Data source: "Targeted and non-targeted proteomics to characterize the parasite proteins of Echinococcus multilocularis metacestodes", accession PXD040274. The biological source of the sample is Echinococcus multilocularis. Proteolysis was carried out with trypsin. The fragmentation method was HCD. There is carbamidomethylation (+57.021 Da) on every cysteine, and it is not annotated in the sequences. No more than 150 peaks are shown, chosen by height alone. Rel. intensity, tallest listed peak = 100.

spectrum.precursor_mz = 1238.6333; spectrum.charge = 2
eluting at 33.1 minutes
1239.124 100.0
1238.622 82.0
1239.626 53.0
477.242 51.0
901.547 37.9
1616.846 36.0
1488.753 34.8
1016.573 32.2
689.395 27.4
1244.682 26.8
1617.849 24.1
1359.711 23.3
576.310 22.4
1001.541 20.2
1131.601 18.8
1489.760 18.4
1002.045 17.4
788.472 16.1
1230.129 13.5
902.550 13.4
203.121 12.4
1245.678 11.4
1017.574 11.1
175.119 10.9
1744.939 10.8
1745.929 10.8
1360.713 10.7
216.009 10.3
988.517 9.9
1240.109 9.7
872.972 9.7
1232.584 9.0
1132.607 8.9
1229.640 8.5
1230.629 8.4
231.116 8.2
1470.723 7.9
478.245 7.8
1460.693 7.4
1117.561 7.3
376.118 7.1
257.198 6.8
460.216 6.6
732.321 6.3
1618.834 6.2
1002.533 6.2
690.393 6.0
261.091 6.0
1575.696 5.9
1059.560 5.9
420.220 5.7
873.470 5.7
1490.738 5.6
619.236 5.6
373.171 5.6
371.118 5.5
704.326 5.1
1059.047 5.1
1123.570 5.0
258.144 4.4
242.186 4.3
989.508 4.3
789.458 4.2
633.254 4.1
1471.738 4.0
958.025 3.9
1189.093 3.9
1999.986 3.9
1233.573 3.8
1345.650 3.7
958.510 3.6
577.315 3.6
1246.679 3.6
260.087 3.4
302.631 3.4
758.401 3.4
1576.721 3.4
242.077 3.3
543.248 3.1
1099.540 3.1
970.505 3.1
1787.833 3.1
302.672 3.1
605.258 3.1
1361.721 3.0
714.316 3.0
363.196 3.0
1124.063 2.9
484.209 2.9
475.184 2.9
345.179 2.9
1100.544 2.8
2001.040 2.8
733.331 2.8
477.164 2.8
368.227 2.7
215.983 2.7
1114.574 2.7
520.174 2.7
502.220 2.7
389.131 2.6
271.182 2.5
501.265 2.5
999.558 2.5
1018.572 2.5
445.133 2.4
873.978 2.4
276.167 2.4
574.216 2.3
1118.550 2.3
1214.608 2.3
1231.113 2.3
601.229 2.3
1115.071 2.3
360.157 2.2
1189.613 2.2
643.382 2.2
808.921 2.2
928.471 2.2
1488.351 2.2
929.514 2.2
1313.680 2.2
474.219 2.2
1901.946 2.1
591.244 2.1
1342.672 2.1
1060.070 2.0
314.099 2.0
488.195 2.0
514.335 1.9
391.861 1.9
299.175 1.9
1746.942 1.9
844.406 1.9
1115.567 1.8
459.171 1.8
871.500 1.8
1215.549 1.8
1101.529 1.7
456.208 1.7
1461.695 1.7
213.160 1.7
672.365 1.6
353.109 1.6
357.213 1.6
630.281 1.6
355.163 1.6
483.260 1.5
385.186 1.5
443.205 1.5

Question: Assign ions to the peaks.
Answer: y1 = 175.12; a2 = 203.12; internal IV = 213.16; b2 = 231.12; internal DSG-H2O = 242.08; internal LK = 242.19; internal KK = 257.20; internal KE = 258.14; internal DSG = 260.09; internal ME = 261.09; y2 = 276.17; internal KED-H2O = 355.16; b3 = 360.16; y3 = 363.20; internal KED = 373.17; internal MED = 376.12; internal EDSG = 389.13; y4 = 420.22; internal DIDD = 459.17; y5-NH3 = 460.22; b4 = 475.18; y5 = 477.24; y5 isotope = 478.25; internal KKED = 501.27; y6 = 576.31; y6 isotope = 577.32; a6 = 591.24; b6-H2O = 601.23; b6 = 619.24; y7-NH3 = 672.37; y7 = 689.40; y7 isotope = 690.39; a7 = 704.33; b7-H2O = 714.32; b7 = 732.32; b7 isotope = 733.33; y8 = 788.47; y15++ = 808.92; y16++ = 872.97; y16++ isotope = 873.47; y16++ 2nd isotope = 873.98; y9 = 901.55; y9 isotope = 902.55; y17++ = 929.51; y18++ = 958.03; b9-H2O = 970.51; b9 = 988.52; y10-NH3 = 999.56; y19++ = 1001.54; y19++ isotope = 1002.05; y10 = 1016.57; y10 isotope = 1017.57; y10 2nd isotope = 1018.57; y20++ = 1059.05; b10-H2O = 1099.54; b10-H2O isotope = 1100.54; y11-NH3 = 1114.57; b10 = 1117.56; y21++ = 1123.57; y21++ isotope = 1124.06; y11 = 1131.60; y11 isotope = 1132.61; y22++ = 1189.09; b11-NH3 = 1215.55; precursor-H2O++ = 1229.64; b11 = 1232.58; y12 = 1244.68; y12 isotope = 1245.68; y12 2nd isotope = 1246.68; y13-NH3 = 1342.67; b12 = 1345.65; y13 = 1359.71; y13 isotope = 1360.71; y13 2nd isotope = 1361.72; b13 = 1460.69; b13 isotope = 1461.70; y14-H2O = 1470.72; y14-H2O isotope = 1471.74; y14 = 1488.75; y14 isotope = 1489.76; b14 = 1575.70; y15 = 1616.85; y15 isotope = 1617.85; y16 = 1744.94; y16 isotope = 1745.93; y16 2nd isotope = 1746.94

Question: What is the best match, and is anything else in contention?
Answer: VMEDSGLKKEDIDDIVLVGGSTR, probability 99%